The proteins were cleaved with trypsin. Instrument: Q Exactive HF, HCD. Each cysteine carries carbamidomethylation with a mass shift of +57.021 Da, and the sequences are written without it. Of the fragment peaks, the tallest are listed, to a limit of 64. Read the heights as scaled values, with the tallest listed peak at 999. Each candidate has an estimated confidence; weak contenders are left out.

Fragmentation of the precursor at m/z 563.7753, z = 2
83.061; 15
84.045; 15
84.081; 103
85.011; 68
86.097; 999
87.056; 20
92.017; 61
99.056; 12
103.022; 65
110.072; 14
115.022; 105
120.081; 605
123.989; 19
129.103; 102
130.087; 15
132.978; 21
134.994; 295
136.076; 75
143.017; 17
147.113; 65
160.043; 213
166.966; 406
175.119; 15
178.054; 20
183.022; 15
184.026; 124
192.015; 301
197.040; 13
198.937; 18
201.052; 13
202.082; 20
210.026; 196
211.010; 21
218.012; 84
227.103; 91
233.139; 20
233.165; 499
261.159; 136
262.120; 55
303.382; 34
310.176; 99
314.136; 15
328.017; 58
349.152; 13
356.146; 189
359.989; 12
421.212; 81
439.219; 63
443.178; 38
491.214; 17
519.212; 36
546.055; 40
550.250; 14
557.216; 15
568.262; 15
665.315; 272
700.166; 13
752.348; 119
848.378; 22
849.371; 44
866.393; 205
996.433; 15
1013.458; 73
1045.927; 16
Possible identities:
#1 IFNSPEEYK, secure, 99%
Mods: none
Calculated mass: 1125.5342 Da
Mass error: +1.6 ppm
Share of listed intensity explained: 64%
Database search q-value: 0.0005
Order not fixed by the main ion series: none
Labelled peaks:
83.061; 15 [none]
84.045; 15 [immonium E-H2O]
84.081; 103 [immonium K-NH3]
85.011; 68 [none]
86.097; 999 [immonium L/I]
87.056; 20 [immonium N]
92.017; 61 [none]
99.056; 12 [none]
103.022; 65 [none]
110.072; 14 [none]
115.022; 105 [none]
120.081; 605 [immonium F]
123.989; 19 [none]
129.103; 102 [y1-H2O]
130.087; 15 [y1-NH3]
132.978; 21 [none]
134.994; 295 [none]
136.076; 75 [immonium Y]
143.017; 17 [none]
147.113; 65 [y1]
160.043; 213 [none]
166.966; 406 [none]
175.119; 15 [none]
178.054; 20 [none]
183.022; 15 [none]
184.026; 124 [none]
192.015; 301 [none]
197.040; 13 [none]
198.937; 18 [none]
201.052; 13 [none]
202.082; 20 [int(NS)]
210.026; 196 [none]
211.010; 21 [none]
218.012; 84 [none]
227.103; 91 [int(PE)]
233.139; 20 [none]
233.165; 499 [a2]
261.159; 136 [b2]
262.120; 55 [int(FN)]
303.382; 34 [none]
310.176; 99 [y2]
314.136; 15 [int(SPE)]
328.017; 58 [none]
349.152; 13 [int(FNS)]
356.146; 189 [int(PEE)]
359.989; 12 [none]
421.212; 81 [y3-H2O]
439.219; 63 [y3]
443.178; 38 [int(SPEE)]
491.214; 17 [none]
519.212; 36 [int(PEEY)]
546.055; 40 [none]
550.250; 14 [y4-H2O]
557.216; 15 [none]
568.262; 15 [y4]
665.315; 272 [y5]
700.166; 13 [none]
752.348; 119 [y6]
848.378; 22 [y7-H2O]
849.371; 44 [y7-NH3]
866.393; 205 [y7]
996.433; 15 [y8-NH3]
1013.458; 73 [y8]
1045.927; 16 [none]